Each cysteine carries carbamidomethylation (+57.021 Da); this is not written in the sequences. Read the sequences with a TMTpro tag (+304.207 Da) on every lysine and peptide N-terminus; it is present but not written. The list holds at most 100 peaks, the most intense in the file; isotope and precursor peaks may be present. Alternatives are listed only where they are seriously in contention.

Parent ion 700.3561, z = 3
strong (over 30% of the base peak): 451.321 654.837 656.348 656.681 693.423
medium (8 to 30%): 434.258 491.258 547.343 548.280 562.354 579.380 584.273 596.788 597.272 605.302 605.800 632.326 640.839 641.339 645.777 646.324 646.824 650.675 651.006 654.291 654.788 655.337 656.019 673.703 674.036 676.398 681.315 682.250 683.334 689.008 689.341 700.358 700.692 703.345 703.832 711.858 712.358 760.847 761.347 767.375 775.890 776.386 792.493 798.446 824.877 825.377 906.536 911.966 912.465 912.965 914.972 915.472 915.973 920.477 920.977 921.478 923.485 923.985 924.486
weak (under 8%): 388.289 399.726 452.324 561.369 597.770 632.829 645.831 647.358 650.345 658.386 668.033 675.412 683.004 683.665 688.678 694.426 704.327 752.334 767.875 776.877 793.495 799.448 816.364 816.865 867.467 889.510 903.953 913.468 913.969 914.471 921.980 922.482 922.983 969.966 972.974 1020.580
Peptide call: EINHS[Phospho]NNNVNQK (99%)
Elemental formula: C72[13C]14H142N23[15N]4O31P; Calculated monoisotopic mass: 2098.0454 Da; Error: +0.5 ppm; Source protein: Basal complex transmembrane protein 2 (PF3D7_0704100, C0H4K4); Protein positions: 1916-1927; Measured neutral mass: 2098.046 Da
Matched peaks:
399.726	b4(2+)
434.258	b1
451.321	y1
452.324	y1 isotope
491.258	b6-H3PO4(2+)
547.343	b2
548.280	b7-H3PO4(2+)
561.369	y2-H2O
562.354	y2-NH3
579.380	y2
597.272	b7(2+)
597.770	b7(2+) isotope
605.302	b8-H3PO4(2+)
605.800	b8-H3PO4(2+) isotope
645.777	b8-NH3(2+)
654.291	b8(2+)
654.788	b8(2+) isotope
654.837	b9-H3PO4(2+)
655.337	b9-H3PO4(2+) isotope
675.412	y3-H2O
676.398	y3-NH3
693.423	y3
694.426	y3 isotope
700.358	precursor(3+)
700.692	precursor(3+) isotope
711.858	b10-H3PO4(2+)
712.358	b10-H3PO4(2+) isotope
752.334	b10-NH3(2+)
760.847	b10(2+)
761.347	b10(2+) isotope
775.890	b11-H3PO4(2+)
776.386	b11-H3PO4(2+) isotope
792.493	y4
793.495	y4 isotope
798.446	b4
799.448	b4 isotope
816.364	b11-NH3(2+)
816.865	b11-NH3(2+) isotope
824.877	b11(2+)
825.377	b11(2+) isotope
867.467	b5-H3PO4
889.510	y5-NH3
906.536	y5
1020.580	y6

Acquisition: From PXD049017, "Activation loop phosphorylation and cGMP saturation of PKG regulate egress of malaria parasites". Taxon: Plasmodium falciparum 3D7. Sample details: strain: 3D7; material: schizonts; treatment: compound 2 for 2 h then washout for 15 min; extract: phosphopeptides (SMOAC TiO2 and Fe-NTA), high pH reversed-phase fraction; tmt mix: PKG-GFP control, pkg T695A and pkg T695E lines (rapamycin treated), 3 biological x 2 technical replicates; fraction: 4. Peptides were produced with trypsin as the protease. MS/MS on Orbitrap Eclipse, fragmentation by CID.